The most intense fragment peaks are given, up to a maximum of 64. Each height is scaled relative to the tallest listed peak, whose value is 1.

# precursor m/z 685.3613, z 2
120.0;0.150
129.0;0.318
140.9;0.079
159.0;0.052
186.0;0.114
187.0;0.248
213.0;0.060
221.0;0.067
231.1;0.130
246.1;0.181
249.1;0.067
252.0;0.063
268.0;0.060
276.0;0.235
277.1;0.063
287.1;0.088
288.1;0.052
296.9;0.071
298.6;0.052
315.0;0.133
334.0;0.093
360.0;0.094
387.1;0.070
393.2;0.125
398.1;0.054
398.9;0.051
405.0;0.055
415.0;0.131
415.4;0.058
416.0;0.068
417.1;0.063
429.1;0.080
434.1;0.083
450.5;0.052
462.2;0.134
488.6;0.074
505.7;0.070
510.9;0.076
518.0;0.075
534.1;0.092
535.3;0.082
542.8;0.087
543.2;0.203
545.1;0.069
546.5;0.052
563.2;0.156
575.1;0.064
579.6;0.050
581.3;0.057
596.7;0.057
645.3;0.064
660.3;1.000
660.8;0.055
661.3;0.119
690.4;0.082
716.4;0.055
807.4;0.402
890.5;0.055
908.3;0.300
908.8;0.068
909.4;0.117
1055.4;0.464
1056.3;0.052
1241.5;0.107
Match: GAGEFTFPGLFKV
Est. probability: 0.99
Formula: C67H96N14O17
Calculated mass: 1368.7078 Da
Precursor mass error: +0.2 ppm
Protein's organism: Cupriavidus necator
Specificity: one end was not made by the enzyme
Order taken from the database: G1-A2, P8-L10, K12-V13
Matched peaks: 120.0 = imm(F) | 129.0 = b2+ | 186.0 = b3+ | 246.1 = y2+ | 287.1 = a4+ | 296.9 = b4-H2O+ | 315.0 = b4+ | 393.2 = y3+ | 434.1 = a5+ | 462.2 = b5+ | 545.1 = b6-H2O+ | 563.2 = y5+ or b6+ | 660.3 = y6+ | 807.4 = y7+ | 890.5 = y8-H2O+ | 908.3 = y8+ | 1055.4 = y9+ | 1056.3 = y9+ iso1 | 1241.5 = y11+

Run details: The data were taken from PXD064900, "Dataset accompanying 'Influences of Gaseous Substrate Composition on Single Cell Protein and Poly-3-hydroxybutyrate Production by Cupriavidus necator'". Organism: Cupriavidus necator H16. Recorded for this sample: strain: H16 (ATCC 17699); material: cell pellet; medium: defined minimal medium DSM 55 modified. Proteins were digested with trypsin. Data were collected on Orbitrap Fusion Lumos. Fragment tolerance: 0.5 m/z.